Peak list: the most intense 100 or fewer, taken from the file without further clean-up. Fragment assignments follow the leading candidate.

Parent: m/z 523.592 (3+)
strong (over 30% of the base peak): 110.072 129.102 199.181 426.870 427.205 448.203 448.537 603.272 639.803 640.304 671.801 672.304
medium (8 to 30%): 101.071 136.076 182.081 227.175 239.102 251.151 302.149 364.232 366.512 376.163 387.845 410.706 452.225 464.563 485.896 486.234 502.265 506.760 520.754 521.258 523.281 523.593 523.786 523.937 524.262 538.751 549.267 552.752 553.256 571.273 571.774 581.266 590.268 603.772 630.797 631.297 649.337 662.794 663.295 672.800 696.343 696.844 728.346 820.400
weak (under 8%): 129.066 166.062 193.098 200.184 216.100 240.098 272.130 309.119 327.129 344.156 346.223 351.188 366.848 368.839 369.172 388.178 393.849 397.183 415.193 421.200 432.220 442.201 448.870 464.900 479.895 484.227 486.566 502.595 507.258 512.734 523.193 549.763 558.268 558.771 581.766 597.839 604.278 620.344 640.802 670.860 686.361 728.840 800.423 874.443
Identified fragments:
| m/z | ion |
|---|---|
| 182.081 | y1 |
| 239.102 | y2 |
| 376.163 | y3 |
| 603.272 | y10^2 |
| 671.801 | y11^2 |
| 448.203 | y11^3 |
| 728.346 | y12^2 |
| 485.896 | y12^3 |
| 227.175 | b2 |
| 364.232 | b3 |
| 571.273 | y10-64^2 |
| 639.803 | y11-64^2 |
| 662.794 | y11-18^2 |
| 696.343 | y12-64^2 |
| 346.223 | b3-18 |
| 199.181 | a2 |
| 523.593 | prec^3 |
| 351.188 | int HGR |
| 110.072 | imm. H |
| 136.076 | imm. Y |
| 200.184 | a2 isotope |
| 448.537 | y11^3 isotope |
| 448.870 | y11^3 2nd isotope |
| 486.234 | y12^3 isotope |
| 486.566 | y12^3 2nd isotope |
| 571.774 | y10-64^2 isotope |
| 603.772 | y10^2 isotope |
| 604.278 | y10^2 2nd isotope |
| 640.304 | y11-64^2 isotope |
| 640.802 | y11-64^2 2nd isotope |
| 663.295 | y11-18^2 isotope |
| 672.304 | y11^2 isotope |
| 672.800 | y11^2 2nd isotope |
| 696.844 | y12-64^2 isotope |
Peptide: IIHGRPEKDM(ox)HGY
Confidence: near certain, 99%
Mods: oxidation on M10 | Elemental formula: C68H105N21O20S | Theoretical neutral mass: 1567.7565 Da | Bond coverage: 6 of 12 | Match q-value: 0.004 | Protein match: Sarcosine dehydrogenase, mitochondrial (SARDH, Q9UL12) | Location: 428-440 | Organism: Homo sapiens | Order not shown by the fragments: G4-M10

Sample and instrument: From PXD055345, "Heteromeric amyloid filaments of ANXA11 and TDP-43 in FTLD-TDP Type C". The sample was taken from Homo sapiens. Sample details: material: prefrontal cortex, sarkosyl-insoluble filament extract; clinical group: FTLD-TDP type C; extract: sarkosyl-insoluble, chymotrypsin digest; fraction: 4. The peptides come from proteins digested with chymotrypsin. How were the spectra acquired? On Q Exactive Plus, using HCD.